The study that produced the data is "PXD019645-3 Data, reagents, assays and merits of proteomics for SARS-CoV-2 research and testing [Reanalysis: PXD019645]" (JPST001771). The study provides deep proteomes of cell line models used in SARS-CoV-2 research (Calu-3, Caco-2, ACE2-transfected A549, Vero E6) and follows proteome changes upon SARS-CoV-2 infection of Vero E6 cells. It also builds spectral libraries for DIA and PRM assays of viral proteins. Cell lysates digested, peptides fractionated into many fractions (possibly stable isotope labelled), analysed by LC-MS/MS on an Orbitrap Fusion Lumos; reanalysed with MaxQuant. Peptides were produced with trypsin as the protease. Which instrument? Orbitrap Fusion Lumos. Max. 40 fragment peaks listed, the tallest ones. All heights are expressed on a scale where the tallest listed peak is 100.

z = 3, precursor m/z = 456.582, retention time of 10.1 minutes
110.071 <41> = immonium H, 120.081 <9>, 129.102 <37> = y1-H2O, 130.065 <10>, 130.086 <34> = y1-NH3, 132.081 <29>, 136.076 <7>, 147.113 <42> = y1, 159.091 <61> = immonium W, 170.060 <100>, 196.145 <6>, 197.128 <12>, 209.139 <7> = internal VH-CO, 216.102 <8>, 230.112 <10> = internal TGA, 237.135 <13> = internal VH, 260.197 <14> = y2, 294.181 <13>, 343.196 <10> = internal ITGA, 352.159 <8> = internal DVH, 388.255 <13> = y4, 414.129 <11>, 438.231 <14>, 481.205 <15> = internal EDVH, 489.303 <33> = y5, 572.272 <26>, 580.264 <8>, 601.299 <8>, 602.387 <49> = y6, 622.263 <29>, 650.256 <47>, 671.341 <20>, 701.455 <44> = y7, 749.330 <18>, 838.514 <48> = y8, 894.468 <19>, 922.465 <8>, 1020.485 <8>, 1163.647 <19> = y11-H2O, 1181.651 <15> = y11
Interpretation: WEDVHVITGALK
Match confidence: confident
Mods: none
Bonds covered: 8 of 11
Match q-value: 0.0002
Measured neutral mass: 1366.724 Da